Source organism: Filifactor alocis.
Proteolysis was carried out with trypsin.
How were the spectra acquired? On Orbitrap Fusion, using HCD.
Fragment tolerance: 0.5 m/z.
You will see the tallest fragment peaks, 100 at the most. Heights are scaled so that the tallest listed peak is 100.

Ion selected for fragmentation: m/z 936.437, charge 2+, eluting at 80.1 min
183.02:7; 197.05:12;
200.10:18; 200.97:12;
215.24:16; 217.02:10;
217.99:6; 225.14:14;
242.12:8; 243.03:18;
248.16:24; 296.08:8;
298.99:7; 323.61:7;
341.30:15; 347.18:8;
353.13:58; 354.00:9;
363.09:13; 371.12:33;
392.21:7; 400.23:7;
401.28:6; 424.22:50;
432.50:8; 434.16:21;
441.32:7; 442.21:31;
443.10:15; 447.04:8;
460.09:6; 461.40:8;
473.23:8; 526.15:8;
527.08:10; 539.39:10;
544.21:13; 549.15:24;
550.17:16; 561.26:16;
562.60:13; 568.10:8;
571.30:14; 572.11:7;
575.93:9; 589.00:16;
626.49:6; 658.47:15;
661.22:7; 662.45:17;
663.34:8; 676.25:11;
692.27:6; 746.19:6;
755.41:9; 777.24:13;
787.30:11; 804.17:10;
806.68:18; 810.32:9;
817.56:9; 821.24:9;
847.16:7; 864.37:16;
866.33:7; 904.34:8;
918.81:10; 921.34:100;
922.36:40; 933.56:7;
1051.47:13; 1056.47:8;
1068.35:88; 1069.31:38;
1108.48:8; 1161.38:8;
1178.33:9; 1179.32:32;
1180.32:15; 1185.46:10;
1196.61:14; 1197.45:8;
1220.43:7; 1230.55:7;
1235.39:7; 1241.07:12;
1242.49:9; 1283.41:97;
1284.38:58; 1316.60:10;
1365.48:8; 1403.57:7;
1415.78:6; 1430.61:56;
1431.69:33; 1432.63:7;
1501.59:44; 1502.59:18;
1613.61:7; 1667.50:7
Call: ELQAFSQFGSDLDADTK (high, 99%)
PTMs: none | Formula: C81H122N20O31 | Theoretical neutral mass: 1870.8585 Da | Intensity explained: 59% | Bond coverage: 13 of 16 | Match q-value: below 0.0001 | Source protein: ATP synthase subunit alpha (atpA, D6GTQ8) | Protein positions: 391-407 | Order not fixed by the main ion series: E1-L2, D11-L12, T16-K17
Annotated peaks:
248.16: y2
363.09: y3
434.16: y4
549.15: y5
777.24: y7
864.37: y8
921.34: y9
1068.35: y10
1196.61: y11
1283.41: y12
1430.61: y13
1501.59: y14
243.03: b2
371.12: b3
442.21: b4
676.25: b6
904.34: y9-NH3
1051.47: y10-NH3
225.14: b2-H2O
353.13: b3-H2O
424.22: b4-H2O
571.30: b5-H2O
787.30: b7-NH3
561.26: a5
922.36: y9+i
1069.31: y10+i
1197.45: y11+i
1284.38: y12+i
1431.69: y13+i
1502.59: y14+i